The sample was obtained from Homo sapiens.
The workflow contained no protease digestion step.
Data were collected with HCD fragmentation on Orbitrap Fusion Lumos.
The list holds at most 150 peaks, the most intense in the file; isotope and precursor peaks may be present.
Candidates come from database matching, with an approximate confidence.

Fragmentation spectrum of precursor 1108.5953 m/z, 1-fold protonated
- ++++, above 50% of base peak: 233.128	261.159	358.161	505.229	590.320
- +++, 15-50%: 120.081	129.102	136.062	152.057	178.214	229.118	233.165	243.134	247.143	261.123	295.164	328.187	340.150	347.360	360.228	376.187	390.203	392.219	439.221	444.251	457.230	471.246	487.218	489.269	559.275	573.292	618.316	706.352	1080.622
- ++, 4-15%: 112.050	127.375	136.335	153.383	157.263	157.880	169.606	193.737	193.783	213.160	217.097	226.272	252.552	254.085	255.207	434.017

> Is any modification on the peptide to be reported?
No, nothing to report.

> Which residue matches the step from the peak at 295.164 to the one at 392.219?
The gap equals 97.055 and corresponds to proline (P), which has a residue mass of 97.053.

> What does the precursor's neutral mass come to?
1107.588 Da; that is (m/z − 1.00728) times 1.

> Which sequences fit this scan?
FLEDLVPYL 0.99

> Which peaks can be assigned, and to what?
{"358.161": "internal LED", "505.229": "b4", "261.159": "b2", "590.320": "a5", "120.081": "immonium F", "392.219": "y3", "233.165": "a2", "328.187": "internal DLV", "471.246": "internal LEDL", "487.218": "b4-H2O", "457.230": "internal EDLV", "295.164": "y2", "618.316": "b5", "340.150": "internal LED-H2O", "390.203": "b3"}